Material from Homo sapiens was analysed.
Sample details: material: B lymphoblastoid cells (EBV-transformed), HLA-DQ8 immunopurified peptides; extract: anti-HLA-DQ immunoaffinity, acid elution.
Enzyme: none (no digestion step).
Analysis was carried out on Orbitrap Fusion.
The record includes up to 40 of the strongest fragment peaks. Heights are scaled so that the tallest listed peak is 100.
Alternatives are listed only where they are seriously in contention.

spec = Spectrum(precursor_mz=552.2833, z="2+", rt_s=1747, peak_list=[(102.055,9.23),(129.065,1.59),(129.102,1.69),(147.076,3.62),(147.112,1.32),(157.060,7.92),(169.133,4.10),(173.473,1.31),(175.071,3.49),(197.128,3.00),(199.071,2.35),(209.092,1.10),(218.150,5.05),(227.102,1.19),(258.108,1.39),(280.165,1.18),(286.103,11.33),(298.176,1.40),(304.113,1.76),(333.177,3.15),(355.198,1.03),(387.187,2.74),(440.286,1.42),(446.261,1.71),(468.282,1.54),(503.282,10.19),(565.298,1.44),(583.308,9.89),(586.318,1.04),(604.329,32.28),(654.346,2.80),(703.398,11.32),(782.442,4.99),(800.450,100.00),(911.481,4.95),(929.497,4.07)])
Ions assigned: 800.450 is y(9)+; 604.329 is y(7)+; 286.103 is b(3)-H2O+; 703.398 is y(8)+; 102.055 is a(1)+; 157.060 is int(SS-H2O); 782.442 is y(9)-H2O+; 169.133 is int(PV-CO); 147.076 is int(SS-CO); 175.071 is int(SS); 197.128 is int(PV); 199.071 is b(2)-H2O+; 304.113 is b(3)+; 446.261 is y(5)+; 586.318 is y(7)-H2O+; 355.198 is int(PVGT)
Peptide call: ESSPVGTAIGSV
Estimated probability: 90%
Competing matches: SSEPVKETVQ (5%)
PTMs: none; Molecular formula: C46H78N12O19; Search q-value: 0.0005; Measured neutral mass: 1102.552 Da